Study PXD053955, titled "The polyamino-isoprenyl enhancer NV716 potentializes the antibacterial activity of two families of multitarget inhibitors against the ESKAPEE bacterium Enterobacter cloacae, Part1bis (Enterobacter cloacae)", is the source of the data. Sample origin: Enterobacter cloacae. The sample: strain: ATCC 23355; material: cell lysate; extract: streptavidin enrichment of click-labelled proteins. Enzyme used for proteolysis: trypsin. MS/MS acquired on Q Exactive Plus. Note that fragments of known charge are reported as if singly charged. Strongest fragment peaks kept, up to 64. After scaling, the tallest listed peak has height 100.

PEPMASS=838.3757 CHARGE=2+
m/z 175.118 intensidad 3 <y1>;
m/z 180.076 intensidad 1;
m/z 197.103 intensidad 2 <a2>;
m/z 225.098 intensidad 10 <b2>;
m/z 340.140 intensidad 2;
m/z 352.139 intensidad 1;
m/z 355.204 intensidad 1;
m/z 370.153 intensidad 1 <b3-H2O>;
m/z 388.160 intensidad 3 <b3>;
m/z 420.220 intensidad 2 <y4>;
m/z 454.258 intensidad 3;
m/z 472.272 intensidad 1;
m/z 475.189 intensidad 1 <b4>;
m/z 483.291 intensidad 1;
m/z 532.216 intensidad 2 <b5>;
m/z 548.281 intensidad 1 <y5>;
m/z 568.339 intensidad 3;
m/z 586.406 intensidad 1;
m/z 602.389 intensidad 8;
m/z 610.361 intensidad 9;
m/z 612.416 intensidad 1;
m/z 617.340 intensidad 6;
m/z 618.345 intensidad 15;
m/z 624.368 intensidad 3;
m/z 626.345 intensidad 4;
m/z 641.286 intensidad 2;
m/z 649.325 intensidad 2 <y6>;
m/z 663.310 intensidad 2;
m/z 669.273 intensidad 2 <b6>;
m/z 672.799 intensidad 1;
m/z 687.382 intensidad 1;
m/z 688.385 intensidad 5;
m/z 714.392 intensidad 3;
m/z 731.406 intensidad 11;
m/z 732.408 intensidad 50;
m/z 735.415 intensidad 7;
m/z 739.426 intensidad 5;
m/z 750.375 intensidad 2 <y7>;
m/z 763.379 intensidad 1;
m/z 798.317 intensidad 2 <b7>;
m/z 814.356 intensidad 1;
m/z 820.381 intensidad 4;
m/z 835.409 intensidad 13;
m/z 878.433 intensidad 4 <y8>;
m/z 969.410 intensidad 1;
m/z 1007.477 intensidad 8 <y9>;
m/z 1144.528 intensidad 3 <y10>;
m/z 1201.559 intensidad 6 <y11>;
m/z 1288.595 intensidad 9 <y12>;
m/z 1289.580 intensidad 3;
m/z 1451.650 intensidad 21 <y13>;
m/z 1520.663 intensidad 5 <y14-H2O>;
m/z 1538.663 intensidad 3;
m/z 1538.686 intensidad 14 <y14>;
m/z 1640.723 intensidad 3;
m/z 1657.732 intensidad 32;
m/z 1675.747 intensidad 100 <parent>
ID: HSYSGHEQTTQTGSR - 99%
Intensity explained: 49%; Bonds covered: 12 of 14; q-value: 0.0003; Taxon: Homo sapiens; Observed mass: 1674.737 Da; Stretches of unproven order: T12-S14